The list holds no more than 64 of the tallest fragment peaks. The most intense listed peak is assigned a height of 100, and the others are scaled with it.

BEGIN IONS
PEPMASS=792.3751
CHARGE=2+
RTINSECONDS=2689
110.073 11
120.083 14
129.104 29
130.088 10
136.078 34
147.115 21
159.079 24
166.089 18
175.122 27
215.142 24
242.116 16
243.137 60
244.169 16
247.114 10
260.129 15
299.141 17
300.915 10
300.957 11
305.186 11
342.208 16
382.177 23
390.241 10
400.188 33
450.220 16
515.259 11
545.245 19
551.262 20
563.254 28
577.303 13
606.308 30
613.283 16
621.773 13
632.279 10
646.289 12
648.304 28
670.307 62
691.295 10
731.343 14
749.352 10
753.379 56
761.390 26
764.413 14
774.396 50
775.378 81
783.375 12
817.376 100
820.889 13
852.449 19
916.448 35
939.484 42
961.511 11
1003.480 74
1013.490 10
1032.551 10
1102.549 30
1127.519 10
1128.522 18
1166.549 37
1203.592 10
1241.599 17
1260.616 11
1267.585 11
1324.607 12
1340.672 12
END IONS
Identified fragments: 175.122 is y1+, 450.220 is y3+, 613.283 is y4+, 670.307 is y5+, 817.376 is y6+, 916.448 is y7+, 1003.480 is y8+, 1166.549 is y9+, 1267.585 is y10+, 1324.607 is y11+, 159.079 is b2+, 260.129 is b3+, 606.308 is y5-CH4SO+, 753.379 is y6-CH4SO+, 852.449 is y7-CH4SO+, 939.484 is y8-CH4SO+, 1102.549 is y9-CH4SO+, 1203.592 is y10-CH4SO+, 1260.616 is y11-CH4SO+, 242.116 is b3-H2O+, 299.141 is b4-H2O+, 400.188 is b5-H2O+, 563.254 is b6-H2O+, 749.352 is b8-H2O+, 783.375 is prec-H2O++, 120.083 is Imm-F, 136.078 is Imm-Y
Possible identities:
* TGTGTYSVFGYQM[+15.9949]R [very high, 99%]
Modified residues: oxidation on M13
Chemical formula: C69H102N18O23S
Mass error: +17.1 ppm
Explained intensity: 53%
Backbone bonds with an ion: 11 of 13
Stretches of unproven order: T1-G2, Q12-M13

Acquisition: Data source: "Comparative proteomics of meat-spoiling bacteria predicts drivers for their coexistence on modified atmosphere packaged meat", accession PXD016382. Recorded for this sample: material: bacterial cells; medium: meat simulation medium; time: exponential growth phase. The protease used was trypsin. Recorded with HCD fragmentation (instrument: Q Exactive HF-X).